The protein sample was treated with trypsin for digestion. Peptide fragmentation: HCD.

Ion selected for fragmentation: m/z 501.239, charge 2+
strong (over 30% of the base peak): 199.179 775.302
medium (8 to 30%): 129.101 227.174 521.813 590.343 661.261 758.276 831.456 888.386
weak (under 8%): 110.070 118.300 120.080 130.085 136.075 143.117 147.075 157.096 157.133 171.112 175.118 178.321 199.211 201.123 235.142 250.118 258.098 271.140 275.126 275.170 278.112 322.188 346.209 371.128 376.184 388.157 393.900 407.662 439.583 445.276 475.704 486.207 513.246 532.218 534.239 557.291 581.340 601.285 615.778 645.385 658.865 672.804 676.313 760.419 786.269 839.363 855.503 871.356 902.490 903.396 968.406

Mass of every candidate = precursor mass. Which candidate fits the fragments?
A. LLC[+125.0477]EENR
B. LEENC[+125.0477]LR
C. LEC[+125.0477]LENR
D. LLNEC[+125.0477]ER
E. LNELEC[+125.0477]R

Answer: D
Matched b and y ions stand at 5 for A, 2 for B, 2 for C, 7 for D and 3 for E.

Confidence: 99%
Assigned peaks: y1 (175.118), a2 (199.179), b2 (227.174), y5++ (388.157), y3 (532.218), y4 (661.261), y5-NH3 (758.276), y5 (775.302), y6-NH3 (871.356), y6 (888.386)